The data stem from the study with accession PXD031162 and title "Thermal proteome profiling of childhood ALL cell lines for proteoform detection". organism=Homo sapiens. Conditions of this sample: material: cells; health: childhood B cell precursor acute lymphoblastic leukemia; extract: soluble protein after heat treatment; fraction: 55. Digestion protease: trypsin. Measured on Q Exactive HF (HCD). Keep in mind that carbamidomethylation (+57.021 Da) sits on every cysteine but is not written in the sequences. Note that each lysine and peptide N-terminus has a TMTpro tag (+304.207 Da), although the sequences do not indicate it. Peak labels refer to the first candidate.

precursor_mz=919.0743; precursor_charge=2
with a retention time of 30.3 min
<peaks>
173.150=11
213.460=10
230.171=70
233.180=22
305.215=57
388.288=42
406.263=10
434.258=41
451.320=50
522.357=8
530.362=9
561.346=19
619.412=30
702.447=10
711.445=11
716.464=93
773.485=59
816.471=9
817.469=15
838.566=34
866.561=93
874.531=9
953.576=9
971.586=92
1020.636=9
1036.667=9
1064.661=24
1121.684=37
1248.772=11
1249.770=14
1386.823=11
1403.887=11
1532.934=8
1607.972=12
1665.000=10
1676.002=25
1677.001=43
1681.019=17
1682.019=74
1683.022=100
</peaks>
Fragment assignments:
y1 +K: 451.320
y2 +A: 522.357
y3 +P: 619.412
y4 +P: 716.464
y5 +G: 773.485
y6 +T: 874.531
y7 +P: 971.586
y8 +K: 1403.887
y8++: 702.447
b1 +E: 434.258
b2 +K: 866.561
b4 +PT: 1064.661
b5 +G: 1121.684
b5++: 561.346
b8 +PPA: 1386.823
y7-H2O: 953.576
a1: 406.263
a2: 838.566
a4: 1036.667
int(KP): 530.362
cleaved tag: 305.215
Top candidate: EKPTGPPAK
Confidence in the match: 99%
Competing matches: n/a
Molecular formula: C65[13C]21H144N14[15N]6O22 | Calculated monoisotopic mass: 1836.1291 Da | Precursor mass error: +2.7 ppm | Bond coverage: 8 of 8 | Order not shown by the fragments: none